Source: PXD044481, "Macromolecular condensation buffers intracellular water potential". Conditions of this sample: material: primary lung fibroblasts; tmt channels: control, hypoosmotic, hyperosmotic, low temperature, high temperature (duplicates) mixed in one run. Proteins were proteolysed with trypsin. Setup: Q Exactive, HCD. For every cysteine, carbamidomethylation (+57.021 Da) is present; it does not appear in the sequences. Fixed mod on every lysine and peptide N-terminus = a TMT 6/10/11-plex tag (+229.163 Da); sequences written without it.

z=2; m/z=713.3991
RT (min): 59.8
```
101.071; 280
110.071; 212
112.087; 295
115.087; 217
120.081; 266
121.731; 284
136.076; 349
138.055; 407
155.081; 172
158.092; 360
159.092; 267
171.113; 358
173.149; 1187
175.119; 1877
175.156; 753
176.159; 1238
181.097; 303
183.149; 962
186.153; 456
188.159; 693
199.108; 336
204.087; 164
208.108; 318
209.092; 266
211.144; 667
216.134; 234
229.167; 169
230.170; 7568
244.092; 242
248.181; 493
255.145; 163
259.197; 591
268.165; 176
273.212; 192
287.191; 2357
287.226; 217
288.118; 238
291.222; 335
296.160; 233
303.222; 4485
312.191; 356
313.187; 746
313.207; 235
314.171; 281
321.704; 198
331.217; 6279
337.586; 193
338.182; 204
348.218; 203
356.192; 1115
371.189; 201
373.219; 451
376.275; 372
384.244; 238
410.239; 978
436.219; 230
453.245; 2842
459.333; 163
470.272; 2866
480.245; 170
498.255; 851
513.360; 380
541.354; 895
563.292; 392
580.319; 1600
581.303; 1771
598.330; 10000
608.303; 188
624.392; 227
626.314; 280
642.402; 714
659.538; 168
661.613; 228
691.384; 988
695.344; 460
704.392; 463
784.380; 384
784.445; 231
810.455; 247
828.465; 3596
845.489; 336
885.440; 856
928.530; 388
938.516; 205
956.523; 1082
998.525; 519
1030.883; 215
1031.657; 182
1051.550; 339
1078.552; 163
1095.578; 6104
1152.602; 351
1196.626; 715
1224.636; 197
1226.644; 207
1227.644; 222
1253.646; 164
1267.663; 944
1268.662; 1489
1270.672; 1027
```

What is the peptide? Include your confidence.
TPLTADQPPTR
Match confidence: 0.99
Competing matches: -

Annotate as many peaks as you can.
y5 = 598.330; intact tag = 230.170; b1 = 331.217; y10 = 1095.578; a1 = 303.222; b6 = 828.465; y4 = 470.272; y4-NH3 = 453.245; y1 = 175.119; y5-NH3 = 581.303; y5-H2O = 580.319; y3-NH3 = 356.192; b7 = 956.523; int. PL-CO = 183.149; b3 = 541.354; y8 = 885.440; int. PLTAD = 498.255; b4 = 642.402; int. PL = 211.144; y9 = 998.525; prec-H2O++ = 704.392; y6-H2O = 695.344; y3 = 373.219; a7 = 928.530; a3 = 513.360; y1-NH3 = 158.092; int. PT-CO = 171.113; int. PLT = 312.191; int. PT = 199.108; int. PT-H2O = 181.097; R-NH3 immonium = 112.087; Q immonium = 101.071; int. PLTADQ = 626.314; b6-H2O = 810.455; int. DQ = 244.092; int. TAD = 288.118; int. PPT = 296.160; b4-H2O = 624.392; b7-H2O = 938.516; y10-NH3 = 1078.552

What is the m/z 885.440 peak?
The peak at m/z 885.440 is assigned to y8, which represents the last 8 residues (TADQPPTR), charge 1+.